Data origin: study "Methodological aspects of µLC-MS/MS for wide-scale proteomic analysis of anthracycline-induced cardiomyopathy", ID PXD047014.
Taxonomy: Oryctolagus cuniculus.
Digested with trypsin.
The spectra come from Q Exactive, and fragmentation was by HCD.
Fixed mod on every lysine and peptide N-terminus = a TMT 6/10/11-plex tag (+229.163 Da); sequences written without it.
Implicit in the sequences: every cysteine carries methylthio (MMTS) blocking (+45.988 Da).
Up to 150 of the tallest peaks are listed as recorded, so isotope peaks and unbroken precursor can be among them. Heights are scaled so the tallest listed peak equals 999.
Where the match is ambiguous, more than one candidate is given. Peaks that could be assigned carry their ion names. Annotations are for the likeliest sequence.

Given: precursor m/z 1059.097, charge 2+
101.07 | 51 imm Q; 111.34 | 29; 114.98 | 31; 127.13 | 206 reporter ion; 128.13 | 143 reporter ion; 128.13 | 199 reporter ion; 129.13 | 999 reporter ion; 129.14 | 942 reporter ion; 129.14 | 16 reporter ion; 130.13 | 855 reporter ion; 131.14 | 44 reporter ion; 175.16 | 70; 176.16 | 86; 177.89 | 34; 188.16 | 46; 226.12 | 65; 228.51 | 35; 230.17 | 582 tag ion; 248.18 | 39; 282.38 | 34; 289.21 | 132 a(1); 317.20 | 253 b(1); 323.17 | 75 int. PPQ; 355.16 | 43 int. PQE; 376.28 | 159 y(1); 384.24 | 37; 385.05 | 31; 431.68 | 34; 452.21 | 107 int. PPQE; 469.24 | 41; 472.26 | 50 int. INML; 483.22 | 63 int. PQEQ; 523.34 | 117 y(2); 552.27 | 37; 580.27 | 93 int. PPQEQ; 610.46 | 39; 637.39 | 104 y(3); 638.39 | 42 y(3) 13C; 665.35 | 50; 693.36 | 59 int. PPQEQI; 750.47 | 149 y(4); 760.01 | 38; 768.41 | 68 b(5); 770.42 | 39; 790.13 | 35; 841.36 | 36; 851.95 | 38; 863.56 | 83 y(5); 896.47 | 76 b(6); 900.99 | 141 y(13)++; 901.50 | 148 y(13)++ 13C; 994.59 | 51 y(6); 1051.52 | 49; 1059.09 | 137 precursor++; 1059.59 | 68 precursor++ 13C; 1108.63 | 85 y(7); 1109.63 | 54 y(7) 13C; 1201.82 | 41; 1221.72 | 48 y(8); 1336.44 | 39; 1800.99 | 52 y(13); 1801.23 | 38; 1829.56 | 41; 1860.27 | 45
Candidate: SPPQEQINMLLNFK (99%)
Modified residues: only the fixed ones
Molecular formula: C90[13C]8H159N21[15N]2O26S
Calculated mass: 2116.1756 Da
Intensity explained: 85%
Backbone bonds with an ion: 10 of 13